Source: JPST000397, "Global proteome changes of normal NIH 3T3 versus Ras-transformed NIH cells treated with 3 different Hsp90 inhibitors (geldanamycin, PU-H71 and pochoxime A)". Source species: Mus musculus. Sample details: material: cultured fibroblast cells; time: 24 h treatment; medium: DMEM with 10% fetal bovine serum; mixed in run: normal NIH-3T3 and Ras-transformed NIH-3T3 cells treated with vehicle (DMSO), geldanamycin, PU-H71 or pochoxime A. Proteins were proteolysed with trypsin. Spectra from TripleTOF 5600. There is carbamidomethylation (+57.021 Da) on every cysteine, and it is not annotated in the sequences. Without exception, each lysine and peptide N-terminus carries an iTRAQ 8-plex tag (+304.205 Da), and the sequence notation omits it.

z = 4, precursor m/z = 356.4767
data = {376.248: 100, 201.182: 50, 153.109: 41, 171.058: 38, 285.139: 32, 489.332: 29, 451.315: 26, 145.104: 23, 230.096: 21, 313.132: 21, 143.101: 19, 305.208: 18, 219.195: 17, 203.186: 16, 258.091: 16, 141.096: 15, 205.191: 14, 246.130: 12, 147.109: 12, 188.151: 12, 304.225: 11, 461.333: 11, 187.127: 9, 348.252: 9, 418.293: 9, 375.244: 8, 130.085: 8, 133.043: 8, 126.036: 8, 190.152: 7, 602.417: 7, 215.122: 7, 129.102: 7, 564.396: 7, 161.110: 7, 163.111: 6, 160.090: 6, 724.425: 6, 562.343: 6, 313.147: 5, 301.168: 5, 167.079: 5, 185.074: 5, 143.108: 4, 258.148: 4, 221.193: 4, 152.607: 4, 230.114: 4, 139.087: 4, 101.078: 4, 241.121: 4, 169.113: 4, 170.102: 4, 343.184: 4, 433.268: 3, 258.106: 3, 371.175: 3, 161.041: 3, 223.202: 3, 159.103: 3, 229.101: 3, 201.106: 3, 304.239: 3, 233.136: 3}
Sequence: AILPCIK [45%]; else AIIPCIK [45%]; else AILPCLK [5%]
Mass alone cannot separate the I and L versions.
Annotation (first sequence): {"133.043": "immonium C(cam)", "348.252": "a1+", "371.175": "int(LPC)", "376.248": "b1+", "451.315": "y1+", "461.333": "a2+", "489.332": "b2+", "564.396": "y2+", "602.417": "b3+", "724.425": "y3+"}